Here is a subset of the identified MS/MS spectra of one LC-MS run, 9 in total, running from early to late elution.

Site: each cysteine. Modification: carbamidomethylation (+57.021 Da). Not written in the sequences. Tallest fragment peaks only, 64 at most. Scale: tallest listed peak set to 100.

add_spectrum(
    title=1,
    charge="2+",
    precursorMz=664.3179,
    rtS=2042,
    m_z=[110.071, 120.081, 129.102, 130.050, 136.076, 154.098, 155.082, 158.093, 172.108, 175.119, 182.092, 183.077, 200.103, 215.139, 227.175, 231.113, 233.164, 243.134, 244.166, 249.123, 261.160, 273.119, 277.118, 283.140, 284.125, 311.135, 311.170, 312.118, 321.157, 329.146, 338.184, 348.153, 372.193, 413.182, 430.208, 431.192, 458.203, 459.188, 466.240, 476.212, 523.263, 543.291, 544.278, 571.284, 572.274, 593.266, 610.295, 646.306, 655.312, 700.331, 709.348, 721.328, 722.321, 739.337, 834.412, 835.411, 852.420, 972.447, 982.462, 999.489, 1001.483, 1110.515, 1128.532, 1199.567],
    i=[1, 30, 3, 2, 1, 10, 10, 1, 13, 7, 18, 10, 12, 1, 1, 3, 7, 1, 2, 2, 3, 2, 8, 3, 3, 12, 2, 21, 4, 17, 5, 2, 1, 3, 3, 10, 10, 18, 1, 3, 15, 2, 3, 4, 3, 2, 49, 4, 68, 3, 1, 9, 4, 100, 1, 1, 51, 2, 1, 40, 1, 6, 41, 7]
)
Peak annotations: y1 = 175.119, y2 = 338.184, y3 = 466.240, y4 = 523.263, y5 = 610.295, y6 = 739.337, y7 = 852.420, y8 = 999.489, y9 = 1128.532, y10 = 1199.567, b2 = 200.103, b3 = 329.146, b4 = 476.212, y1-NH3 = 158.093, y2-NH3 = 321.157, y5-NH3 = 593.266, y6-H2O = 721.328, y7-H2O = 834.412, y8-NH3 = 982.462, y9-H2O = 1110.515, b2-H2O = 182.092, b2-NH3 = 183.077, b3-H2O = 311.135, b3-NH3 = 312.118, b4-H2O = 458.203, b4-NH3 = 459.188, b5-H2O = 571.284, b5-NH3 = 572.274, b6-H2O = 700.331, b9-H2O = 972.447, a2 = 172.108, p-H2O²⁺ = 655.312, internal IE-CO = 215.139, internal FI-CO = 233.164, internal IE = 243.134, internal EF-CO = 249.123, internal FI = 261.160, internal SGQ = 273.119, internal EF = 277.118, internal AEF = 348.153, imm(F) = 120.081, imm(Y) = 136.076
Likeliest peptide: QAEFIESGQYR
Probability correct: 99%
Molecular formula: C58H86N16O20 | Theoretical neutral mass: 1326.6204 Da | Mass error: +0.6 ppm | Protein's organism: Homo sapiens

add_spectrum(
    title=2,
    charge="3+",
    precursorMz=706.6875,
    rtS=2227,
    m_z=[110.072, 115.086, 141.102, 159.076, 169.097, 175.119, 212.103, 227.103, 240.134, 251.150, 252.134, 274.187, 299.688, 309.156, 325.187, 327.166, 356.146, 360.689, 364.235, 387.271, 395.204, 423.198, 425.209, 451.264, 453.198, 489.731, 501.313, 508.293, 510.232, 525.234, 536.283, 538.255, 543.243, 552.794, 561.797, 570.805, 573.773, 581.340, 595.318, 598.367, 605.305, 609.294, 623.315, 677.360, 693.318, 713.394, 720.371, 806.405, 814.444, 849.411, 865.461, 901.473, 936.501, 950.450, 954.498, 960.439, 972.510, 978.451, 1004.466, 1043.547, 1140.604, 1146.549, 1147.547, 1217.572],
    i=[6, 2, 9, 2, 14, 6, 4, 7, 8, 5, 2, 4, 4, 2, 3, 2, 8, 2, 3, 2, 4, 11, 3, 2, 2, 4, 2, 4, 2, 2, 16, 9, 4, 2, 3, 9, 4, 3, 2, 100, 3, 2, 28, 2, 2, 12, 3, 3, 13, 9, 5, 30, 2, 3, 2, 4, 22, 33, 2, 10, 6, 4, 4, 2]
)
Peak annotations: y1 = 175.119, y2 = 274.187, y3 = 387.271, y4 = 501.313, y5 = 598.367, y5²⁺ = 299.688, y6 = 713.394, y7 = 814.444, y8 = 901.473, y9 = 972.510, y10 = 1043.547, y11 = 1140.604, y11²⁺ = 570.805, b4 = 423.198, b4²⁺ = 212.103, b5 = 536.283, b6 = 623.315, b7 = 720.371, b7²⁺ = 360.689, b8 = 849.411, b8²⁺ = 425.209, b9 = 978.451, b9²⁺ = 489.731, b10²⁺ = 538.255, b11 = 1146.549, b11²⁺ = 573.773, b12 = 1217.572, b12²⁺ = 609.294, y5-NH3 = 581.340, y9-H2O = 954.498, y11-H2O²⁺ = 561.797, b6-H2O = 605.305, b9-H2O = 960.439, a4 = 395.204, a6 = 595.318, internal PA-CO = 141.102, internal AS = 159.076, internal PA = 169.097, internal PE = 227.103, internal PAA = 240.134, internal IH = 251.150, internal PNI = 325.187, internal PAAS = 327.166, internal PEE = 356.146, internal IHL = 364.235, internal IHLS = 451.264, internal PEEP = 453.198, internal PAASTD = 543.243, imm(H) = 110.072, b11 isotope = 1147.547
Likeliest peptide: GDIHLSPEEPAASTDPNIVR
Probability correct: 99%
Molecular formula: C90H144N26O33 | Theoretical neutral mass: 2117.0389 Da | Mass error: +0.8 ppm | Protein's organism: Homo sapiens

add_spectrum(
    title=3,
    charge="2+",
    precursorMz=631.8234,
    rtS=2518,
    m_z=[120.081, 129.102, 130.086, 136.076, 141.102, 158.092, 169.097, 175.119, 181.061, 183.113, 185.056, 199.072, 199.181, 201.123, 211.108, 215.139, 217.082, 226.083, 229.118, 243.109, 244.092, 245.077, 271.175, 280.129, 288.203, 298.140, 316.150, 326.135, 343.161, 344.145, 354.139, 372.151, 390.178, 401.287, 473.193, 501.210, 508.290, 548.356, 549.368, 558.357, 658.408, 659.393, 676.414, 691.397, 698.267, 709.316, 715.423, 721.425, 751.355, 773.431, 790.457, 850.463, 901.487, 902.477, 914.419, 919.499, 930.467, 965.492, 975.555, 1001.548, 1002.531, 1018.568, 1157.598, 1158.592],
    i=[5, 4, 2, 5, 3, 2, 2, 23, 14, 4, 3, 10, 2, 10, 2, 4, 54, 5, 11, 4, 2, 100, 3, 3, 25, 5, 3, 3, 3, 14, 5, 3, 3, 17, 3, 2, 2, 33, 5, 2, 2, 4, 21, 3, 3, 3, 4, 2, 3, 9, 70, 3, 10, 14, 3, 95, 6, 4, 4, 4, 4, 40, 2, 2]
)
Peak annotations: y1 = 175.119, y2 = 288.203, y3 = 401.287, y4 = 548.356, y5 = 676.414, y6 = 790.457, y7 = 919.499, y8 = 1018.568, b2 = 245.077, b3 = 344.145, b4 = 473.193, y1-NH3 = 158.092, y2-NH3 = 271.175, y5-NH3 = 659.393, y6-NH3 = 773.431, y7-H2O = 901.487, y7-NH3 = 902.477, y8-NH3 = 1001.548, b3-H2O = 326.135, b6-NH3 = 698.267, a2 = 217.082, a3 = 316.150, internal EV-CO = 201.123, internal EV-H2O = 211.108, internal EN-H2O = 226.083, internal EV = 229.118, internal NQ = 243.109, internal EN = 244.092, internal VEN = 343.161, internal ENQ-H2O = 354.139, internal ENQ = 372.151, internal NQF = 390.178, imm(F) = 120.081
Likeliest peptide: DEVENQFILR
Probability correct: 99%
Molecular formula: C55H87N15O19 | Theoretical neutral mass: 1261.6303 Da | Mass error: +1.6 ppm | Protein's organism: Homo sapiens

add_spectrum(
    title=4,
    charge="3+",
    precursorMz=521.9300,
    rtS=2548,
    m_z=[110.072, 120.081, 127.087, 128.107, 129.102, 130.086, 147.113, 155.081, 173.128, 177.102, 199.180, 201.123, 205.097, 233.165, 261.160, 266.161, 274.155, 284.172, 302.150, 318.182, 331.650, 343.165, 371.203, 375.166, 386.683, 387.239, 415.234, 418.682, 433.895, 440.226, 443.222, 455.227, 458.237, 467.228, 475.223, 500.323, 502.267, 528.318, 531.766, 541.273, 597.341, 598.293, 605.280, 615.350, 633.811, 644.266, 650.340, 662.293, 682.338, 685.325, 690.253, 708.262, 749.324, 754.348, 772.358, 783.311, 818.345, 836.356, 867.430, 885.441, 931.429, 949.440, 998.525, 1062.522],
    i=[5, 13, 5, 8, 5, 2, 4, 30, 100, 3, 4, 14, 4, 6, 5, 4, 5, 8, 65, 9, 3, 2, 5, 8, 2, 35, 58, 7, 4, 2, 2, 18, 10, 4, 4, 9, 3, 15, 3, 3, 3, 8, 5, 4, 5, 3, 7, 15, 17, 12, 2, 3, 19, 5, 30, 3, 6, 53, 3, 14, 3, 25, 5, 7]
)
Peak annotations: y1 = 147.113, y2 = 284.172, y3 = 371.203, y4 = 458.237, y6 = 662.293, y6²⁺ = 331.650, y7 = 749.324, y7²⁺ = 375.166, y8 = 836.356, y8²⁺ = 418.682, y9 = 949.440, y9²⁺ = 475.223, y10 = 1062.522, y10²⁺ = 531.766, y12²⁺ = 633.811, y13²⁺ = 682.338, y13³⁺ = 455.227, b2 = 201.123, b5 = 502.267, b6 = 615.350, y1-H2O = 129.102, y1-NH3 = 130.086, y2-H2O = 266.161, y3-H2O²⁺ = 177.102, y4-H2O = 440.226, y5-CH4SO = 541.273, y6-CH4SO = 598.293, y7-CH4SO = 685.325, y7-CH4SO²⁺ = 343.165, y8-CH4SO = 772.358, y8-H2O = 818.345, y8-CH4SO²⁺ = 386.683, y9-CH4SO = 885.441, y9-H2O = 931.429, y9-CH4SO²⁺ = 443.222, y10-CH4SO = 998.525, y13-CH4SO²⁺ = 650.340, b6-H2O = 597.341, a2 = 173.128, internal PG-CO = 127.087, internal PG = 155.081, internal GF = 205.097, internal FL-CO = 233.165, internal FL = 261.160, internal PGF = 302.150, internal GFL = 318.182, internal IPGF = 415.234, internal PGFLI = 528.318, imm(H) = 110.072, imm(F) = 120.081
Likeliest peptide: SIPGFLISSGM[+15.9949]SSHK
Probability correct: 90%
Molecular formula: C68H110N18O22S | Theoretical neutral mass: 1562.7763 Da | Mass error: -5.2 ppm | Protein's organism: Homo sapiens

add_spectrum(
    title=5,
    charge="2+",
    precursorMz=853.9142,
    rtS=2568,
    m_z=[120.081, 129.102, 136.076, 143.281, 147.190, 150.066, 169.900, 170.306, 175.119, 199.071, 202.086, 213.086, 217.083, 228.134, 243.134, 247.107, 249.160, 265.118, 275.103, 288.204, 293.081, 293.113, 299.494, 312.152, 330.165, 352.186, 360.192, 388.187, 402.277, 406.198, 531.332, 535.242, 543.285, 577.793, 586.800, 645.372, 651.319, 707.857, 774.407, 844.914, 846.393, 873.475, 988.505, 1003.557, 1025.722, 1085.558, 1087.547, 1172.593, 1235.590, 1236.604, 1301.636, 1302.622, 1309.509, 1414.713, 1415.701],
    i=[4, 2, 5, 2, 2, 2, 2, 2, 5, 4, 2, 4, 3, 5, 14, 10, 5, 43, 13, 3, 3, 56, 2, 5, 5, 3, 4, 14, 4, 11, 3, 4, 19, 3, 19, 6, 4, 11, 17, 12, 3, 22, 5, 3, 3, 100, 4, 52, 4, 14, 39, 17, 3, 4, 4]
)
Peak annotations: y1 = 175.119, y3 = 402.277, y4 = 531.332, y5 = 645.372, y6 = 774.407, y7 = 873.475, y8 = 988.505, y9 = 1085.558, y9²⁺ = 543.285, y10 = 1172.593, y10²⁺ = 586.800, y11 = 1301.636, y11²⁺ = 651.319, y12 = 1414.713, y12²⁺ = 707.857, b2 = 293.113, b3 = 406.198, b4 = 535.242, y10-H2O²⁺ = 577.793, b2-H2O = 275.103, b3-H2O = 388.187, a2 = 265.118, p-H2O²⁺ = 844.914, internal ES-H2O = 199.071, internal PD = 213.086, internal ES = 217.083, internal IE = 243.134, internal IES = 330.165, imm(Y) = 136.076
Likeliest peptide: EYIESPDVENEVKR
Probability correct: 99%
Molecular formula: C73H115N19O28 | Theoretical neutral mass: 1705.8159 Da | Mass error: -1.2 ppm | Protein's organism: Homo sapiens

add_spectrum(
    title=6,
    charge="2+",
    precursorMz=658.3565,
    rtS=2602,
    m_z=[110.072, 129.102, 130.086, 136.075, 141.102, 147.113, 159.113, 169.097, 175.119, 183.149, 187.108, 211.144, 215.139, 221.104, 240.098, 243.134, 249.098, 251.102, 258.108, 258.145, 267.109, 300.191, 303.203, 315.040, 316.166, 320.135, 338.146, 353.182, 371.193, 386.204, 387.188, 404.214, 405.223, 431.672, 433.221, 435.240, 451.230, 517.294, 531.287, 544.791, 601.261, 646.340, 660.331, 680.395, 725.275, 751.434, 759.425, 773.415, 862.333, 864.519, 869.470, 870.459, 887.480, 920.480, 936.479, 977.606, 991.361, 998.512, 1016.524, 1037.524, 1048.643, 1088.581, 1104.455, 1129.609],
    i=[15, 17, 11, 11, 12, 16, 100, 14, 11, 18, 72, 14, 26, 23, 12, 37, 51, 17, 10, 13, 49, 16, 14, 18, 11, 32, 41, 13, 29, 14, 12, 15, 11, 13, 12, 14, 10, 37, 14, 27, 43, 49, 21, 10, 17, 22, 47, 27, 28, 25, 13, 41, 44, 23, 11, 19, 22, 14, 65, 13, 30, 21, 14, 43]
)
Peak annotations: y1 = 147.113, y3 = 404.214, y4 = 517.294, y5 = 646.340, y6 = 759.425, y7 = 887.480, y8 = 1016.524, y9 = 1129.609, b2 = 187.108, b3 = 300.191, y1-H2O = 129.102, y1-NH3 = 130.086, y2-H2O = 258.145, y3-H2O = 386.204, y3-NH3 = 387.188, y7-H2O = 869.470, y7-NH3 = 870.459, y7-H2O²⁺ = 435.240, y8-H2O = 998.512, b2-H2O = 169.097, a2 = 159.113, internal LE-CO = 215.139, internal EQ-H2O = 240.098, internal LE = 243.134, internal EQ = 258.108, internal LEQ-H2O = 353.182, internal LEQ = 371.193
Likeliest peptide: SVLEQLELQEK
Probability correct: 99%
Molecular formula: C57H98N14O21 | Theoretical neutral mass: 1314.7031 Da | Mass error: -3.5 ppm | Protein's organism: Homo sapiens

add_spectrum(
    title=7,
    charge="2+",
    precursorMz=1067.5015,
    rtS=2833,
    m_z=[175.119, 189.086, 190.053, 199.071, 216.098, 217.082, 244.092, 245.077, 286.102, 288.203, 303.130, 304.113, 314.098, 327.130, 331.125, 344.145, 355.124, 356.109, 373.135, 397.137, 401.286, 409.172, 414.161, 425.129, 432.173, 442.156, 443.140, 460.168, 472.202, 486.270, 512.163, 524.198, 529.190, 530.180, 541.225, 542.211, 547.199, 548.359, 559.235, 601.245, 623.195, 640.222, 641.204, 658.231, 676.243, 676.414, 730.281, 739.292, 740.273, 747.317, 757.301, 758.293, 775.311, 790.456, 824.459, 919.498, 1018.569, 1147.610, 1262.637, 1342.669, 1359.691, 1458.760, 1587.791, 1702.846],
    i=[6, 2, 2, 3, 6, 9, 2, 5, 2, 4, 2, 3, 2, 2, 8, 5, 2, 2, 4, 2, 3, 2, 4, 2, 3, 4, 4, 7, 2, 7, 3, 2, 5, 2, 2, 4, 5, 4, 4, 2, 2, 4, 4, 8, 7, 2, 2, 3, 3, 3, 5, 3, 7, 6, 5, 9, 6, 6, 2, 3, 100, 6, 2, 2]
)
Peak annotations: y1 = 175.119, y2 = 288.203, y3 = 401.286, y4 = 548.359, y5 = 676.414, y6 = 790.456, y7 = 919.498, y8 = 1018.569, y9 = 1147.610, y10 = 1262.637, y11 = 1359.691, y12 = 1458.760, y13 = 1587.791, b2 = 217.082, b3 = 304.113, b4 = 432.173, b5 = 547.199, b6 = 676.243, b7 = 775.311, y11-NH3 = 1342.669, b2-H2O = 199.071, b3-H2O = 286.102, b4-H2O = 414.161, b5-H2O = 529.190, b6-H2O = 658.231, b7-H2O = 757.301, a2 = 189.086, a7 = 747.317, internal SQ = 216.098, internal QD = 244.092, internal DE = 245.077, internal SQD = 331.125, internal DEV = 344.145, internal QDE-H2O = 355.124, internal QDE = 373.135, internal ESQD = 460.168, internal QDEV = 472.202
Likeliest peptide: SESQDEVPDEVENQFILR
Probability correct: 99%
Molecular formula: C90H140N24O36 | Theoretical neutral mass: 2132.9862 Da | Mass error: +1.0 ppm | Protein's organism: Homo sapiens

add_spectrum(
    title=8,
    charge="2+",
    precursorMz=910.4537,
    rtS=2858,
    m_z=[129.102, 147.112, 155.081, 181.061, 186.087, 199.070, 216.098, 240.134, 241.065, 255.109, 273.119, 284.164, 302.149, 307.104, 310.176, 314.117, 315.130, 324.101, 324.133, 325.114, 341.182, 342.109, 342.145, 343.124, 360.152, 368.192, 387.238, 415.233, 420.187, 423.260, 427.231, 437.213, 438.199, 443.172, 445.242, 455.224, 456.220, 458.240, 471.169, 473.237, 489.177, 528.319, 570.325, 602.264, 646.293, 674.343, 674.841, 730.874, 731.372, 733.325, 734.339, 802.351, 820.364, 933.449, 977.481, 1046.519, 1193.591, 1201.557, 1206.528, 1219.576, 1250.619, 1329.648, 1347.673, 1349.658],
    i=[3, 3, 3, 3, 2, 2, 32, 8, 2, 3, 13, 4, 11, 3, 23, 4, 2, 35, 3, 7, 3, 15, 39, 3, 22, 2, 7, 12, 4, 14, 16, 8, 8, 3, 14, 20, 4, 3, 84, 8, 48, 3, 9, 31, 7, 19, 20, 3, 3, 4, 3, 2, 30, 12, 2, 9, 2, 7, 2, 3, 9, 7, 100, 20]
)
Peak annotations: y1 = 147.112, y4 = 458.240, y6 = 646.293, y7 = 733.325, y8 = 820.364, y9 = 933.449, y10 = 1046.519, y11 = 1193.591, y12 = 1250.619, y13 = 1347.673, y13²⁺ = 674.343, y14²⁺ = 730.874, b2 = 216.098, b3 = 273.119, b4 = 360.152, b5 = 473.237, y1-H2O = 129.102, y8-H2O = 802.351, y13-H2O = 1329.648, b2-NH3 = 199.070, b3-H2O = 255.109, b4-H2O = 342.145, b4-NH3 = 343.124, b5-H2O = 455.224, a5 = 445.242, internal PG = 155.081, internal QG = 186.087, internal PGF = 302.149, internal IPGF = 415.233, internal MSSH = 443.172, internal PGFLI = 528.319, y13²⁺ isotope = 674.841, y14²⁺ isotope = 731.372
Likeliest peptide: SQGSIPGFLISSGMSSHK
Probability correct: 99%
Molecular formula: C78H126N22O26S | Theoretical neutral mass: 1818.8934 Da | Mass error: -0.3 ppm | Protein's organism: Homo sapiens

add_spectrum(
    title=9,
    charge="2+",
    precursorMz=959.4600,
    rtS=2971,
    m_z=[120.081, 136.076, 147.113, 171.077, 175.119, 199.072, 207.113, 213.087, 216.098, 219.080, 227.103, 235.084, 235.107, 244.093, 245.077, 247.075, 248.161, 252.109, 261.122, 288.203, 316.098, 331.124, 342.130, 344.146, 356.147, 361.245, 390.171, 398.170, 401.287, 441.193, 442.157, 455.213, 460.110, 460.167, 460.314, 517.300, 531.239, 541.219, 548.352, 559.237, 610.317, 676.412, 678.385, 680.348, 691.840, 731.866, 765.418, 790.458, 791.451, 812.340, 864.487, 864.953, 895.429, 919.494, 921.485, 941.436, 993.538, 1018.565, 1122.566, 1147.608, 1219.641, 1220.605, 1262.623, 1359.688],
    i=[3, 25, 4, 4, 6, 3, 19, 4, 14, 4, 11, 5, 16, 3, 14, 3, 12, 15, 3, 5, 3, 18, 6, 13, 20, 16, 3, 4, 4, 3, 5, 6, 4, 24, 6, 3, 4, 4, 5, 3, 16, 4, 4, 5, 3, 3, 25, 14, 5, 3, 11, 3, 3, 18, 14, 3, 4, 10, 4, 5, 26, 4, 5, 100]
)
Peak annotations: y1 = 175.119, y2 = 288.203, y3 = 401.287, y4 = 548.352, y5 = 676.412, y6 = 790.458, y7 = 919.494, y8 = 1018.565, y9 = 1147.608, y10 = 1262.623, y11 = 1359.688, y11²⁺ = 680.348, b2 = 216.098, b3 = 331.124, b4 = 460.167, b5 = 559.237, b2-NH3 = 199.072, b4-H2O = 442.157, b5-H2O = 541.219, a5 = 531.239, internal PD = 213.087, internal QD = 244.093, internal DE = 245.077, internal PDE = 342.130, internal DEV = 344.146, imm(F) = 120.081
Likeliest peptide: SQDEVPDEVENQFILR
Probability correct: 99%
Molecular formula: C82H128N22O31 | Theoretical neutral mass: 1916.9116 Da | Mass error: -3.2 ppm | Protein's organism: Homo sapiens

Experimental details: Origin (species): Homo sapiens. How were the ions fragmented? By HCD.